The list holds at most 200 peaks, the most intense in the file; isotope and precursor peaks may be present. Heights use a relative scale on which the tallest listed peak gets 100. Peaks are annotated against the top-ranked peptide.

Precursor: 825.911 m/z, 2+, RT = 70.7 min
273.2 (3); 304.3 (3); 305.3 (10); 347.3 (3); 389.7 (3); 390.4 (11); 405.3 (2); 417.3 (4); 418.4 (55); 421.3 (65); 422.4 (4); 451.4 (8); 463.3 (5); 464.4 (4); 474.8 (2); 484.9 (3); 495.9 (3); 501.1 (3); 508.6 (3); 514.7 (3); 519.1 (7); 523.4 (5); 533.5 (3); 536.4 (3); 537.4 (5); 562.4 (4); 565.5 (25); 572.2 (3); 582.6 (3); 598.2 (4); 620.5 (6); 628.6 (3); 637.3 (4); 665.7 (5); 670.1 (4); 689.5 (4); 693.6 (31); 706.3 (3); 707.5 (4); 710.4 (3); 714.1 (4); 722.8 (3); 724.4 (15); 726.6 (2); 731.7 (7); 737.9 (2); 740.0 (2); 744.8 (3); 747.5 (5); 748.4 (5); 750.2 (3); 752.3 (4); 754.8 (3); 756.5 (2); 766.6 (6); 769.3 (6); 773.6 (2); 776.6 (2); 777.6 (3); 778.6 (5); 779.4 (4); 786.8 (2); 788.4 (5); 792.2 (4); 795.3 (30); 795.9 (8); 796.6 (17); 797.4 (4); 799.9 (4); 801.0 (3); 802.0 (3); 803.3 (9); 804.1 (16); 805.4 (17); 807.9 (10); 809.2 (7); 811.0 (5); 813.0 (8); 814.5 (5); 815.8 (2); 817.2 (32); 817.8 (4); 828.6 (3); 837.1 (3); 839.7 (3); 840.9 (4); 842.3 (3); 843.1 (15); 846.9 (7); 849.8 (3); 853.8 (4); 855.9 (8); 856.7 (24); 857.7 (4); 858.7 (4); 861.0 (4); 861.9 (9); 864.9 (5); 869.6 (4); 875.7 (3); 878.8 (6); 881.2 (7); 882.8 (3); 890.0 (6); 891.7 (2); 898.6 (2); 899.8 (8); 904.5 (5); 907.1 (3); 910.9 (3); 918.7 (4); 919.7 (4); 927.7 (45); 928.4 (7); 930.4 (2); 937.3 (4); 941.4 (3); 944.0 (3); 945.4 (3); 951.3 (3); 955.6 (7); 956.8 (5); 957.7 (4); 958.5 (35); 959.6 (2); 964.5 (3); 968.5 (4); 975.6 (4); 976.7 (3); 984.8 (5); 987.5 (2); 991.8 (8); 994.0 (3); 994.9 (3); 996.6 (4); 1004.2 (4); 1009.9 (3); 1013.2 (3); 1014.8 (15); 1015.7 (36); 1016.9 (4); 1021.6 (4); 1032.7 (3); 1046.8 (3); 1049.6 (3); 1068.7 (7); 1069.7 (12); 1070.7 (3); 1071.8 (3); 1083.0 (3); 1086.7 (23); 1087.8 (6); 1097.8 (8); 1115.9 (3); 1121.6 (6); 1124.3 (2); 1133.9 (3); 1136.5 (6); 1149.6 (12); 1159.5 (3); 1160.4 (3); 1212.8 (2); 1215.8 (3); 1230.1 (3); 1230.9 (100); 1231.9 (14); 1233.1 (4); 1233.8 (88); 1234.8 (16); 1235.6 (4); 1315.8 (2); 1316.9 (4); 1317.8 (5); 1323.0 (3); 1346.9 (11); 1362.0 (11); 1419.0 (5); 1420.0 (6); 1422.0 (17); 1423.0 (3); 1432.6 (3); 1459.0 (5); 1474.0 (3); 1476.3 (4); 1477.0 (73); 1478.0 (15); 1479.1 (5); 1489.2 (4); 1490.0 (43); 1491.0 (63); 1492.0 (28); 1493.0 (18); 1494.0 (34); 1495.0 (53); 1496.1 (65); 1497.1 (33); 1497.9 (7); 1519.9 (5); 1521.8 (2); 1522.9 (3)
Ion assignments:
y3 421.3
y4 536.4
y6 724.4
y7 795.3
y8 958.5
y9 1086.7
y10 1233.8
b1 418.4
b2 565.5
b3 693.6
b4 856.7
b5 927.7
b6 1014.8
b7 1115.9
b8 1230.9
b9 1362.0
b10 1477.0
y9-NH3 1069.7
b7-H2O 1097.8
b8-H2O 1212.8
a1 390.4
a3 665.7
a4 828.6
p-H2O^2 817.2
y3 iso1 422.4
b4 iso1 857.7
y8 iso1 959.6
y9-NH3 iso1 1070.7
y9 iso1 1087.8
b8 iso1 1231.9
y10 iso1 1234.8
b10 iso1 1478.0
Candidate peptides:
1) [TMTpro]-LFQYASTDMDR | 0.99
Mods: a TMTpro tag on the N-terminus
Molecular formula: C66[13C]7H112N16[15N]2O23S
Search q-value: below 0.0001
Protein match: Myocyte-specific enhancer factor 2B (MEF2B, Q02080)

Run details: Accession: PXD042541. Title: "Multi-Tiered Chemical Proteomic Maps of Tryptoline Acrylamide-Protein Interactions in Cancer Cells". The sample comes from Homo sapiens. Human cancer cells treated with alkynylated stereoprobes; labelled proteins enriched and analysed by multiplexed chemoproteomic LC-MS/MS on Orbitrap Fusion/Eclipse. Recorded for this sample: strain: Ramos; material: cells. The peptides come from proteins digested with trypsin. Fragmentation type: CID. Expect fragment mass errors of up to 0.5 m/z.